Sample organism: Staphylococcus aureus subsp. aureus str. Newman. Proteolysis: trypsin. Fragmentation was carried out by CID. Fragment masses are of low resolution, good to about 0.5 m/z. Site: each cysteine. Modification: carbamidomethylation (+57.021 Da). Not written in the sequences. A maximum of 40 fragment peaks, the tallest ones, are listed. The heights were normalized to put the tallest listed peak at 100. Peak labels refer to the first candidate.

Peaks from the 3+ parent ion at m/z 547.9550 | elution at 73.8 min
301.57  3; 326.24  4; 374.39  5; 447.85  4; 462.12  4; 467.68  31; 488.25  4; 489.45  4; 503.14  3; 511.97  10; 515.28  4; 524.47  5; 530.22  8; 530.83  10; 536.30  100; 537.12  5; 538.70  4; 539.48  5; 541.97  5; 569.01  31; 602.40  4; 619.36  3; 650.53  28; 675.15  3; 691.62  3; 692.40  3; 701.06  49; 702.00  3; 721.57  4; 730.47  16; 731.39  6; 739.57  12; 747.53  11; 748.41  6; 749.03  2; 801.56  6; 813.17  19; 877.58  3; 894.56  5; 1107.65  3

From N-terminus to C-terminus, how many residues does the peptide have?
The peptide has 13 residues.

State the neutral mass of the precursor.
Applying (m/z − 1.00728) × 3 yields 1640.843 Da.

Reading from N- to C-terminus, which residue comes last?
Lysine [K].

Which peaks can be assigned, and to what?
747.53 y6, 374.39 y6 2+, 894.56 y7, 447.85 y7 2+, 511.97 y8 2+, 569.01 y9 2+, 650.53 y10 2+, 701.06 y11 2+, 467.68 y11 3+, 326.24 b3-NH3, 488.25 b4-H2O, 602.40 b5-H2O, 1107.65 b9-H2O, 739.57 b12-H2O 2+, 730.47 y6-NH3 or b6-H2O

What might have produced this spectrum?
{"QLTYNQFTEKLEK": "very strong"}

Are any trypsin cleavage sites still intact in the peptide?
1, namely after K10.

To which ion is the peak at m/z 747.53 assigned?
The m/z 747.53 peak is y6, meaning the last 6 residues (TEKLEK), charge 1+.